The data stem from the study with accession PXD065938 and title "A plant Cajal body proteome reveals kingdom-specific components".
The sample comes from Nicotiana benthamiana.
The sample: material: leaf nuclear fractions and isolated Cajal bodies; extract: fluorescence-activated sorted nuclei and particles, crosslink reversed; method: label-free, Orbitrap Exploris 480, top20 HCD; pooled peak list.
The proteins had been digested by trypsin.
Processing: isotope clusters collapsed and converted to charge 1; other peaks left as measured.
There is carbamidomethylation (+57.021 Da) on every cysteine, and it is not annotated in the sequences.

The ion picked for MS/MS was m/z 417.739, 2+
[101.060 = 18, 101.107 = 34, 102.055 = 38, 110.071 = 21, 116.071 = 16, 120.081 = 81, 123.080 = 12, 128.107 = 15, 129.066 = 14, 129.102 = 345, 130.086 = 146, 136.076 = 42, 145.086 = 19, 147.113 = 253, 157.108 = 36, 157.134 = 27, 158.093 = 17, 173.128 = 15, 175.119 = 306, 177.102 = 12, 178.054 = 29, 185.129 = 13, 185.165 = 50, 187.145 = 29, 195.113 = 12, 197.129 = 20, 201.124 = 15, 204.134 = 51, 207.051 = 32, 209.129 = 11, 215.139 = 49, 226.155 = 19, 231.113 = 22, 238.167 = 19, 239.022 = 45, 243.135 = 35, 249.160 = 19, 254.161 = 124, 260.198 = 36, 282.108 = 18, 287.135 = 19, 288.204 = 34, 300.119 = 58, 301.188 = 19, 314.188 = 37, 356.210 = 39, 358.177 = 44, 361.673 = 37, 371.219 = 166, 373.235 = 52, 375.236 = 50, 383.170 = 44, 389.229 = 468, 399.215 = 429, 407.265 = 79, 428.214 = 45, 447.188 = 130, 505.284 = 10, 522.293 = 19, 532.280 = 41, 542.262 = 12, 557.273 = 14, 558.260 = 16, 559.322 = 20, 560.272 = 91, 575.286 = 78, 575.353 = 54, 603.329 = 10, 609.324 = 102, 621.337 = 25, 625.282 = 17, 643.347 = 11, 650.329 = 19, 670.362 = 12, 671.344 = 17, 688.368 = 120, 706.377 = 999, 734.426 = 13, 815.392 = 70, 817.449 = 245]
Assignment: KPSDFLK
Estimated probability: 99%
Calculated monoisotopic mass: 833.4647 Da
Observed mass: 833.463 Da
Order not fixed by the main ion series: none
Explained peaks: 101.107 a1, 120.081 imm(F), 129.102 y1-H2O, 130.086 y1-NH3, 147.113 y1, 209.129 b2-NH3, 226.155 b2, 260.198 y2, 282.108 internal-PSD-H2O, 300.119 internal-PSD, 407.265 y3, 428.214 b4, 447.188 internal-PSDF, 522.293 y4, 557.273 b5-H2O, 558.260 b5-NH3, 560.272 internal-PSDFL, 575.286 b5, 609.324 y5, 670.362 b6-H2O, 671.344 b6-NH3, 688.368 b6, 706.377 y6